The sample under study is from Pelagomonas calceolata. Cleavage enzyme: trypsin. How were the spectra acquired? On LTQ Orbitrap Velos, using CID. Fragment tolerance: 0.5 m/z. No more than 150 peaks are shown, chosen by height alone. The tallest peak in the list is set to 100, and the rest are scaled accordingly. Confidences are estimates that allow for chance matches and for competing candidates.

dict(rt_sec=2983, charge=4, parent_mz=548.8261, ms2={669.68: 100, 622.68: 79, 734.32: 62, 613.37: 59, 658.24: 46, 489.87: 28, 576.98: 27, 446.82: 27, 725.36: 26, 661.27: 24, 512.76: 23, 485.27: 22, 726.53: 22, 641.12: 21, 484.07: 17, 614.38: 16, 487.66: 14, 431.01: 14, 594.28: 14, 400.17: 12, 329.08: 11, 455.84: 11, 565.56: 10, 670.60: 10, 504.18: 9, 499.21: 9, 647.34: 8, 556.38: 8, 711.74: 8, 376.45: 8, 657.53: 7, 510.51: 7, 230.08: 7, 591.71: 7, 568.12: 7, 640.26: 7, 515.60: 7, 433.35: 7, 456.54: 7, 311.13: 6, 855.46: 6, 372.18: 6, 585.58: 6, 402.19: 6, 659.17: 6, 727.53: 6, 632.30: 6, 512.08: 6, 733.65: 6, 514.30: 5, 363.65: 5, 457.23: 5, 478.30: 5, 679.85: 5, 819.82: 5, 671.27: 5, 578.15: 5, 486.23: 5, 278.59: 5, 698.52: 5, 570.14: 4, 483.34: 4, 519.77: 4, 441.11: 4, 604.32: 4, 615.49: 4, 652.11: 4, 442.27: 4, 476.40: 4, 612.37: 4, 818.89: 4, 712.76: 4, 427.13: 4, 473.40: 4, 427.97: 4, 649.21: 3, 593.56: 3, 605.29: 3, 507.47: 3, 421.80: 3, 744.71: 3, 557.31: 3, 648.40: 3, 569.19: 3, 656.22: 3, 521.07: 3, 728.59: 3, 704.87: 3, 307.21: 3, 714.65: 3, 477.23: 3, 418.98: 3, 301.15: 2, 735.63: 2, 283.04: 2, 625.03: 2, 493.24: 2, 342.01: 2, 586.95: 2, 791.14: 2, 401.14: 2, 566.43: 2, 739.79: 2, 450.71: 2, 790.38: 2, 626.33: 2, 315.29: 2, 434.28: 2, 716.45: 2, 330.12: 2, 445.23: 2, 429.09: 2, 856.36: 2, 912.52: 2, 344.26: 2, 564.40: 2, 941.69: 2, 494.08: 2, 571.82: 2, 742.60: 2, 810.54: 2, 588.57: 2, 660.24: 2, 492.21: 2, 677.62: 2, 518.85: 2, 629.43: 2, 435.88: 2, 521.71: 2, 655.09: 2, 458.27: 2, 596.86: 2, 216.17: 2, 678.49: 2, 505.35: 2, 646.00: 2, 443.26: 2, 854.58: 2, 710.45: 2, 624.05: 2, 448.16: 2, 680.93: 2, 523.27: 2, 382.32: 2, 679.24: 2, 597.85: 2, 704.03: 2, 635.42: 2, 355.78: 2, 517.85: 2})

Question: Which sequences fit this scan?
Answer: [+229.1629]-AAIAGLEGQELGGRPLRVR, probability 99%

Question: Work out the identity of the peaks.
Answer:
301.15,b(1)
372.18,b(2)
455.84,y(8)^2
485.27,b(3)
486.23,b(3) 13C
489.87,y(13)^3
512.76,y(9)^2
556.38,b(4)
557.31,b(4) 13C
576.98,y(10)^2
613.37,b(5)
614.38,b(5) 13C
641.12,y(11)^2
669.68,y(12)^2
734.32,y(13)^2
855.46,b(7)
856.36,b(7) 13C
912.52,b(8)

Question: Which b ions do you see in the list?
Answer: b1, b2, b3, b4, b5, b7 and b8.

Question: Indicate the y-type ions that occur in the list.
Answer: y8, y9, y10, y11, y12 and y13.